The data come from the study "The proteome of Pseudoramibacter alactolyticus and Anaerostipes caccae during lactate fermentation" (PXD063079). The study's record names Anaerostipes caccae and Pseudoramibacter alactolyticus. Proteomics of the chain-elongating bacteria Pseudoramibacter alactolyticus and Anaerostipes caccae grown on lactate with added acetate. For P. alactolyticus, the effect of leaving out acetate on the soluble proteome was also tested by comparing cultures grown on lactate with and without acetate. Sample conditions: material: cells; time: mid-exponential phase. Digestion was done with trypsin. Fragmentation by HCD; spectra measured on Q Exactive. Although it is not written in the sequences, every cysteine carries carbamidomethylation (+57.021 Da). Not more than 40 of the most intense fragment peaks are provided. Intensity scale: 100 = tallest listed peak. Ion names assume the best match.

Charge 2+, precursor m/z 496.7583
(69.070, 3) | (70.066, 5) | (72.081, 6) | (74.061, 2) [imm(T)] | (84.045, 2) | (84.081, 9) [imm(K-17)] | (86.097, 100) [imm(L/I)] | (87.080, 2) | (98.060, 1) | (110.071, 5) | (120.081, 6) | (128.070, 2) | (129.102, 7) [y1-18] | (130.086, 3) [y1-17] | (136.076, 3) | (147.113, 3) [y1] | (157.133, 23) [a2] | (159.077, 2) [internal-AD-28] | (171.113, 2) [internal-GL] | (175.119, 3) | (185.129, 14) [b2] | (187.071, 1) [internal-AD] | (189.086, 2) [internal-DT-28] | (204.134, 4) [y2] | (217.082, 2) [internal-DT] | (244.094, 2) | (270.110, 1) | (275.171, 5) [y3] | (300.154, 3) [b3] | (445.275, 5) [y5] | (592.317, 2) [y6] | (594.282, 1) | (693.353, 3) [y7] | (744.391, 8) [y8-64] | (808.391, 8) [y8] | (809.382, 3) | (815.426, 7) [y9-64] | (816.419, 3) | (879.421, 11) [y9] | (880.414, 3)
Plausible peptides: {"IADTM(+15.99)GLAGK": "99%"}
Modifications: oxidation on M5; Elemental formula: C41H73N11O15S; Precursor mass error: +1.2 ppm; Intensity explained: 81%; Bonds covered: 8 of 9; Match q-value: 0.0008; Taxon: Pseudoramibacter alactolyticus; Observed mass: 991.502 Da; Order taken from the database: G6-L7